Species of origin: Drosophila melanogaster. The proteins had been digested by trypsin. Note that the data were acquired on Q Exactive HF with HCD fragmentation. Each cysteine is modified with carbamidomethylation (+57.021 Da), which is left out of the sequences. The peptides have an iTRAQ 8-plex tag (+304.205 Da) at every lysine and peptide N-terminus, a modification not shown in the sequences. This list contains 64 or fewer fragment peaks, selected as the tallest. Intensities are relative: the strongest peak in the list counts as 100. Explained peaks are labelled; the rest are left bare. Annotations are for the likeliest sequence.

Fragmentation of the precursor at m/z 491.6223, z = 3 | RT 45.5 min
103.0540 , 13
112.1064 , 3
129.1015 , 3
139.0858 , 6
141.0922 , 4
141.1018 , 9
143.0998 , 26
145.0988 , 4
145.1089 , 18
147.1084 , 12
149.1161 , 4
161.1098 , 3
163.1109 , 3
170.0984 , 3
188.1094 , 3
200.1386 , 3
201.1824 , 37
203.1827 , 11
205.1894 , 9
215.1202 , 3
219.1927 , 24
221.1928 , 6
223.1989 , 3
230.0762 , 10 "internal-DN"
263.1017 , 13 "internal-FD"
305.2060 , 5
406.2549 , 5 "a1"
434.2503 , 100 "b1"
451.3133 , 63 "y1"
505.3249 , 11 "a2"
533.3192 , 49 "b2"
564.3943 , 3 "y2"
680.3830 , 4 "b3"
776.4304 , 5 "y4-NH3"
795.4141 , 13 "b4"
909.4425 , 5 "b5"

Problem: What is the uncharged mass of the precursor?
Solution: 1471.845 Da, i.e. (m/z − 1.00728) × 3.

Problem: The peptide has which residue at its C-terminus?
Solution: Lysine (K).

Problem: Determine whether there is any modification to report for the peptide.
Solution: The answer is no.

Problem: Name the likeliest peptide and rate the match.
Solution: EVFDNLK
Posterior probability: 99%

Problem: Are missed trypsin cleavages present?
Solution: Missed sites: 0.

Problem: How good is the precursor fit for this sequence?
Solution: Since the calculated m/z is 491.6238, the error works out to -3.1 ppm.